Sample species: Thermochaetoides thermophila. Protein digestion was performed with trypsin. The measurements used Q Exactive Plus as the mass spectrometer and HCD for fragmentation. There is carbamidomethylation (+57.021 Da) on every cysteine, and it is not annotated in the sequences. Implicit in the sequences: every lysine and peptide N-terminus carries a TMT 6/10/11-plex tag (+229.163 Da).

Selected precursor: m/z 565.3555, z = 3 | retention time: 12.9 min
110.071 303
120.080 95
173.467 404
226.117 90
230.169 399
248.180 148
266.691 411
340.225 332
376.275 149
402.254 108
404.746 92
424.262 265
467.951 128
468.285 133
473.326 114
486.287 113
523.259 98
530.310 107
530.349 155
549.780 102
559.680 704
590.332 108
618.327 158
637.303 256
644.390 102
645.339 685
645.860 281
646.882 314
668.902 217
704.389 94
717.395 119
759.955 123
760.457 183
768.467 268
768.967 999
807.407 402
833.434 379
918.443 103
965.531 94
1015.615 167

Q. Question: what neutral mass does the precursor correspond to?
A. That works out to 1693.045 Da: (m/z − 1.00728) × 3.

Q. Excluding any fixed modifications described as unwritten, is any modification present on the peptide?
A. No modifications to list.

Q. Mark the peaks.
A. 376.28 (y1) | 266.69 (y2^2) | 340.23 (y3^2) | 404.75 (y4^2) | 1015.62 (b5) | 559.68 (parent-17^3) | 120.08 (imm. F) | 230.17 (whole tag)

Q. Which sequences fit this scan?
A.
- AKVEEFRK (99%)